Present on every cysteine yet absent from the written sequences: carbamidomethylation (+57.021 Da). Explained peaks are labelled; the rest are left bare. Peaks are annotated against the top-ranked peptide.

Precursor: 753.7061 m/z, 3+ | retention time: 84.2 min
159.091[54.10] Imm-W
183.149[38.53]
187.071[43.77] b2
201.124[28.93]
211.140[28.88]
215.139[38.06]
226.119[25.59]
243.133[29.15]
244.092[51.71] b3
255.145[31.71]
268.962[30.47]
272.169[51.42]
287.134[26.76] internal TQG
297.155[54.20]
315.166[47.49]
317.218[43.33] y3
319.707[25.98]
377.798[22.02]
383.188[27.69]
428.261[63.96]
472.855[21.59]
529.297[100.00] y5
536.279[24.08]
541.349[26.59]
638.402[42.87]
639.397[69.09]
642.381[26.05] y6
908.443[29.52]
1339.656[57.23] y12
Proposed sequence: ADGVTQGYKPANWNDIPDGLK, 0.90
PTMs: none
Elemental formula: C100H151N27O33
Bonds covered: 6 of 20
Taxon: Cupriavidus metallidurans
Precursor neutral mass: 2258.096 Da

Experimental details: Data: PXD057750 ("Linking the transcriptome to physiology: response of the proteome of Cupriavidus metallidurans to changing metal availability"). Material from Cupriavidus metallidurans CH34 was analysed. Experimental condition: medium: Tris-buffered mineral salt medium with sodium gluconate. Protease: trypsin. Acquisition: HCD on Orbitrap Exploris 480.